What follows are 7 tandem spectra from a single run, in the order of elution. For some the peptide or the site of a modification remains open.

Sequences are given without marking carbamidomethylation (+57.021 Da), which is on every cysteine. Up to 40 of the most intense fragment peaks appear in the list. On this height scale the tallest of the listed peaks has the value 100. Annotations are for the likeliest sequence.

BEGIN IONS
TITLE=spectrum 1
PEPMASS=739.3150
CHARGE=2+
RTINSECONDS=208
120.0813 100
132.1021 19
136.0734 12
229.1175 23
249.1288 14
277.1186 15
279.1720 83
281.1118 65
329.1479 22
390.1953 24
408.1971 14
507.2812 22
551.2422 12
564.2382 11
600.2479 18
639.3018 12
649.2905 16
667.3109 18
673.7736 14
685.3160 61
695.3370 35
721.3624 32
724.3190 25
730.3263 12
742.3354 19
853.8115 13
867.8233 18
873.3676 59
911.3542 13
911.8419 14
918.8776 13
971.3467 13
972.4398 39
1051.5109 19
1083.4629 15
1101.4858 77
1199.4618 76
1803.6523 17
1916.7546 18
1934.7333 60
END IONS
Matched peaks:
132.1021 y(1)
279.1720 y(2)
507.2812 y(4)
695.3370 y(6)
1051.5109 y(10)
971.3467 b(10)
1199.4618 b(12)
390.1953 y(3)-18
329.1479 b(4)-98
685.3160 b(8)-98
742.3354 b(9)-98
873.3676 b(10)-98
972.4398 b(11)-98
1101.4858 b(12)-98
730.3263 precursor-18^2
229.1175 internal VE
277.1186 internal EF
120.0813 immonium F
Proposed sequence: TASS[Phospho]PSTAGMVEFL (0.55); alternatively T[Phospho]ASSPSTAGMVEFL (0.35); alternatively TAS[Phospho]SPSTAGMVEFL (0.05)
The peaks do not settle the modification site.

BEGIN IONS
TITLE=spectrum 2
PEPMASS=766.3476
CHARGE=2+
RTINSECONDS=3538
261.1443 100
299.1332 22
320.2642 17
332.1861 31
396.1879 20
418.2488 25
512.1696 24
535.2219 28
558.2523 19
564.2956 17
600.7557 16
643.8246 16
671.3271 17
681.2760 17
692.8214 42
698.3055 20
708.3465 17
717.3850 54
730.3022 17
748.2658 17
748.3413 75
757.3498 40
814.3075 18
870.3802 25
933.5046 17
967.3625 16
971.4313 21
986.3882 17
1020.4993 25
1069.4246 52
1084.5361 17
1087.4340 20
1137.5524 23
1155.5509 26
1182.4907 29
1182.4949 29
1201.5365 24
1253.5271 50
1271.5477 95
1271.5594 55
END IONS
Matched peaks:
261.1443 y(2)
332.1861 y(3)
933.5046 y(9)
814.3075 b(8)
986.3882 b(10)
1087.4340 b(11)
1271.5477 b(13)
1069.4246 b(11)-18
1182.4949 b(12)-18
1253.5271 b(13)-18
757.3498 precursor-18^2
Proposed sequence: SSSGLS[Phospho]SQTATLALE (0.25); alternatively SSS[Phospho]GLSSQTATLALE (0.15); alternatively SSSGLSS[Phospho]QTATLALE (0.15); alternatively SS[Phospho]SGLSSQTATLALE (0.15); alternatively something else (0.30)
The peaks do not settle the modification site.

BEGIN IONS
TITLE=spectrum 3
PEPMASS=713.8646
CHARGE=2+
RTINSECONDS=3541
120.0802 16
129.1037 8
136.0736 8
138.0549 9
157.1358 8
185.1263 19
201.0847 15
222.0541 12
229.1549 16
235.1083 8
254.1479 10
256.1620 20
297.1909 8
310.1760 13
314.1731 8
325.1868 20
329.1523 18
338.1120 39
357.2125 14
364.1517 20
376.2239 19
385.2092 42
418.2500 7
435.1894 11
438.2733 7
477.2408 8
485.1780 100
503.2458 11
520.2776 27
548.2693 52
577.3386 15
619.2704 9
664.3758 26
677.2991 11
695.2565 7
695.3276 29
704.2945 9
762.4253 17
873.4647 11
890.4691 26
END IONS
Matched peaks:
310.1760 y(2)
577.3386 y(5)
762.4253 y(7)
890.4691 y(8)
185.1263 b(2)
129.1037 y(1)-18
254.1479 b(3)-98
325.1868 b(4)-98
438.2733 b(5)-98
157.1358 a(2)
664.3758 precursor-98^2
136.0736 immonium Y
Proposed sequence: ALS[Phospho]AIQNAGPLYK selected as M+1 (0.99)
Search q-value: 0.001

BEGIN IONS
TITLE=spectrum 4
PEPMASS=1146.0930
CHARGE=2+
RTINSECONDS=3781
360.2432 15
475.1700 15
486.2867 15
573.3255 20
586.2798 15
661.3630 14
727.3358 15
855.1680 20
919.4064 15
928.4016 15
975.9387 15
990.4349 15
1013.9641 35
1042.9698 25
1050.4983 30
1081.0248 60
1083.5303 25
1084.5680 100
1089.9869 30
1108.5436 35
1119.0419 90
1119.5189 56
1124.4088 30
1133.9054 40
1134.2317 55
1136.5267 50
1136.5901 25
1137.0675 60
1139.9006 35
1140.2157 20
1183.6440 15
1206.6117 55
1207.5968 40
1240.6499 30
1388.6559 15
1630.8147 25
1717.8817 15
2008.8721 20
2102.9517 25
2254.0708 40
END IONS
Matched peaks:
486.2867 y(4)
573.3255 y(5)
1084.5680 y(9)
1183.6440 y(10)
1240.6499 y(11)
661.3630 b(6)
1050.4983 b(9)
1206.6117 b(11)
1717.8817 b(15)
1136.5901 precursor-18^2
1137.0675 precursor-17^2
Proposed sequence: EAILYAIEM[Oxidation]GVPDLWSPELK selected as M+1 (0.45); alternatively something else (0.55)

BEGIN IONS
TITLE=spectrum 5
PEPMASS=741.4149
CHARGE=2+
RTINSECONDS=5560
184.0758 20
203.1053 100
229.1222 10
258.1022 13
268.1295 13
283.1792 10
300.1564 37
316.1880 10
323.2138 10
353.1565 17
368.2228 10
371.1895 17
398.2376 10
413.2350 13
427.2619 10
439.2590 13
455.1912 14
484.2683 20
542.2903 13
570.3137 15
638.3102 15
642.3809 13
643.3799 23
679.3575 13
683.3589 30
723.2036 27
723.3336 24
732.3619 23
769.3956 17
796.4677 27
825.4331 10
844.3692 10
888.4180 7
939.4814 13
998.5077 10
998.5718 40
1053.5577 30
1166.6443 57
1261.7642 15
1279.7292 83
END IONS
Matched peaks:
203.1053 y(2)
316.1880 y(3)
642.3809 y(7)
229.1222 b(2)
300.1564 b(3)
413.2350 b(4)
484.2683 b(5)
769.3956 b(8)
1053.5577 b(12)
1166.6443 b(13)
1279.7292 b(14)
Proposed sequence: LDALAPTSAGGVLLPS (0.99)
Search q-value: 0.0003
Peptide ends: one end was not made by the enzyme

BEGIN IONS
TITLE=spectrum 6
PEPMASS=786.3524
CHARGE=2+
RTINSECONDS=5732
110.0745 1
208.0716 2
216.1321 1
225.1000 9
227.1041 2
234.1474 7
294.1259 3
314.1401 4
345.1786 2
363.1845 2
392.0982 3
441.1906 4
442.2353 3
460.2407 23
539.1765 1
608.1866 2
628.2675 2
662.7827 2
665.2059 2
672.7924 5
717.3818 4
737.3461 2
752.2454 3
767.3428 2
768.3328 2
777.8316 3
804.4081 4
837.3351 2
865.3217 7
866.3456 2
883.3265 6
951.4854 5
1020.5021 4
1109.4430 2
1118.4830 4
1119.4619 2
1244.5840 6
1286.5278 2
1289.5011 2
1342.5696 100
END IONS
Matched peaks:
234.1474 y(2)
363.1845 y(3)
460.2407 y(4)
717.3818 y(7)
804.4081 y(8)
951.4854 y(9)
1118.4830 y(10)
628.2675 y(11)^2
1342.5696 y(12)
216.1321 y(2)-18
345.1786 y(3)-18
442.2353 y(4)-18
1020.5021 y(10)-98
1244.5840 y(12)-98
662.7827 y(12)-18^2
837.3351 b(7)-18
777.8316 precursor-17^2
225.1000 internal SH
227.1041 internal PE
392.0982 internal SHS[Phospho]
Proposed sequence: TKSHS[Phospho]FSGSIPESK (0.90)
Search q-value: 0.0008
Peptide ends: one end was not made by the enzyme

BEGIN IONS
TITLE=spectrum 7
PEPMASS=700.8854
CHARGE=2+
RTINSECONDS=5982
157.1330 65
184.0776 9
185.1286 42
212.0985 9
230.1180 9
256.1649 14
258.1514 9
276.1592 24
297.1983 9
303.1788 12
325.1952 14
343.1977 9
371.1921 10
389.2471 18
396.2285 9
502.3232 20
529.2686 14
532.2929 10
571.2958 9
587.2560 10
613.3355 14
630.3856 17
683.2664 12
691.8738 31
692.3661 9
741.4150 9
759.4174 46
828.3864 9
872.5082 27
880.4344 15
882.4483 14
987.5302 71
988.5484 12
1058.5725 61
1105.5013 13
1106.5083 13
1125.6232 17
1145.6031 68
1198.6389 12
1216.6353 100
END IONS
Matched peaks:
276.1592 y(2)
389.2471 y(3)
502.3232 y(4)
630.3856 y(5)
759.4174 y(6)
872.5082 y(7)
987.5302 y(8)
1058.5725 y(9)
1145.6031 y(10)
1216.6353 y(11)
185.1286 b(2)
256.1649 b(3)
343.1977 b(4)
529.2686 b(6)
1125.6232 b(11)
741.4150 y(6)-18
1198.6389 y(11)-18
396.2285 b(5)-18
157.1330 a(2)
691.8738 precursor-18^2
692.3661 precursor-17^2
371.1921 internal LEQ
Proposed sequence: ALASADLEQLLEK (0.99)
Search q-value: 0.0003
Peptide ends: one end was not made by the enzyme

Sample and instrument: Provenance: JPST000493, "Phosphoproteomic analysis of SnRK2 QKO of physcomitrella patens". Phosphopeptide analysis by LC-MS/MS on a TripleTOF 5600; identification with Mascot and label-free quantification with Skyline. The digest was prepared with trypsin. The instrument used was TripleTOF 5600.